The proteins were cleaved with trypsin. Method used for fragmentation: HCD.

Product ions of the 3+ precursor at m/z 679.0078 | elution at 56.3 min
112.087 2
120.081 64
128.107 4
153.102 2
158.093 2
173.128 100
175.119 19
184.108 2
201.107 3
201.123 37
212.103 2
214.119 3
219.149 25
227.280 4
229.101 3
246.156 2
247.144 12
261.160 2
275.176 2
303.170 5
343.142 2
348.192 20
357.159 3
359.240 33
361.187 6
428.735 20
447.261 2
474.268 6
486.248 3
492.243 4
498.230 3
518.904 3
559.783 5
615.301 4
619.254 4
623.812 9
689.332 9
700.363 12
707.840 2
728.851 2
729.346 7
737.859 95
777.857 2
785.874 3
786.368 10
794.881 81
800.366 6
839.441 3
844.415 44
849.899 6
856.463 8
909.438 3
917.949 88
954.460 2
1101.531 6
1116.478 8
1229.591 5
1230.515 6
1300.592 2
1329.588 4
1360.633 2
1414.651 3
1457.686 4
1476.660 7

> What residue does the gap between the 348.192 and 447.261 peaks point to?
gap=99.069; residue=valine (V); residue mass=99.068

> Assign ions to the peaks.
a2 173.128
y12^2 737.859
y15^2 917.949
y13^2 794.881
immonium F 120.081
y14^2 844.415
b2 201.123
y3 359.240
int FV-CO 219.149
b3 348.192
y7^2 428.735
y1 175.119
y6 700.363
int FV 247.144
y13-NH3^2 786.368
y10^2 623.812
y11^2 689.332
y7 856.463
y12-NH3^2 729.346
y4 474.268
int FVN 361.187
y9-NH3 1101.531
y9^2 559.783
y10-NH3 1229.591
y10-NH3^2 615.301
int PMQFD 619.254
y12-NH3 1457.686
int VN 214.119
y7-NH3 839.441
int PMQ 357.159
y8^2 486.248
y13-H2O^2 785.874
int PM 229.101
int PM-CO 201.107
int DRPE 498.230
y15-NH3^2 909.438
immonium R-NH3 112.087
y8-NH3 954.460
b4 447.261
y11-NH3 1360.633
y2 246.156
y1-NH3 158.093
y12-H2O^2 728.851
int NP-CO 184.108
int NPM 343.142
int NP 212.103
int IF 261.160

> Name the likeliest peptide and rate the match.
{"SIFVNPMQFDRPEDLAR": 0.99}

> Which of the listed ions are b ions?
b2, b3 and b4.

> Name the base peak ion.
The signal at m/z 173.128 corresponds to a2, namely the first 2 residues (SI), charge 1+, minus CO.